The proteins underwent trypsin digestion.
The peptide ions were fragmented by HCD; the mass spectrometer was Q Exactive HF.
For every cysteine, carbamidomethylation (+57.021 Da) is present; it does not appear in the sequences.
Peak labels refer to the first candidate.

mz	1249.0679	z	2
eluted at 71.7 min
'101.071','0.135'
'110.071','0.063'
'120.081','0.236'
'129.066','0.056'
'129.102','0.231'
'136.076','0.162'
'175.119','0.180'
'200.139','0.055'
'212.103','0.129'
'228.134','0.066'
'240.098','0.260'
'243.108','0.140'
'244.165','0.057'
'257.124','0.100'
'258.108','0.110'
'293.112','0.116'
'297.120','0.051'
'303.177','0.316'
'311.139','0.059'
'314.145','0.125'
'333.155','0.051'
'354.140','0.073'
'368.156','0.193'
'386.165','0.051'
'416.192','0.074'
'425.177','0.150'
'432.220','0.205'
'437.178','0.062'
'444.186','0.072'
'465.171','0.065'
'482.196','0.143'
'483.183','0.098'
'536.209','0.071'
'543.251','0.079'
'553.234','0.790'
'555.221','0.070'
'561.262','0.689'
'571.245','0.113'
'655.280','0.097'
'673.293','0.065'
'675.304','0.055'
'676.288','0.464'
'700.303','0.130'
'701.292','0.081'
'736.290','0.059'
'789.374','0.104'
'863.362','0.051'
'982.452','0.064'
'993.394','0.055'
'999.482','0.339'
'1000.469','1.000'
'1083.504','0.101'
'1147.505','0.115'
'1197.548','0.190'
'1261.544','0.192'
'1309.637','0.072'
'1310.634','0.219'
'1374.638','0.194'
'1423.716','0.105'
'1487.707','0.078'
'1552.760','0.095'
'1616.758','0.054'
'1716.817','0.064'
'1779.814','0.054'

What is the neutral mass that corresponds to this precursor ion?
2496.121 Da [(m/z − 1.00728) × 2].

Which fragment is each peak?
1000.469 y8; 553.234 b5-H2O; 561.262 y4; 676.288 y5; 303.177 y2; 240.098 b2-H2O; 120.081 immonium F; 1310.634 y11-CH4SO; 432.220 y3; 1374.638 y11; 368.156 b3-H2O; 1261.544 y10; 1197.548 y10-CH4SO; 175.119 y1; 136.076 immonium Y; 482.196 b4-H2O; 243.108 QN internal; 101.071 immonium Q; 700.303 b6-H2O; 212.103 PN internal; 314.145 QNA internal; 293.112 YE internal; 1147.505 y9; 571.245 b5; 258.108 b2; 1423.716 y12-CH4SO; 789.374 y6; 1083.504 y9-CH4SO; 257.124 QQ internal; 483.183 b4-NH3; 1552.760 y13-CH4SO; 701.292 b6-NH3; 543.251 y4-H2O; 1487.707 y12; 228.134 LN internal; 982.452 y8-H2O; 311.139 FY internal; 993.394 b8-NH3; 200.139 LN-CO internal; 1779.814 y14; 1616.758 y13; 863.362 b7-H2O; 386.165 b3; 333.155 NAF internal

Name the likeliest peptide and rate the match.
EQQNAFYEILNM(ox)PNLN(deam)EEQR - 98%

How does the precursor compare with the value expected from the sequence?
Since the calculated m/z is 1249.0686, the error works out to -0.6 ppm.

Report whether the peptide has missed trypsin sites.
It has none.

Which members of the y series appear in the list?
y1, y2, y3, y4, y5, y6, y8, y9, y10, y11, y12, y13 and y14.

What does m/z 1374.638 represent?
m/z 1374.638 is labelled y11, which refers to the last 11 residues (LNMPNLNEEQR), charge 1+.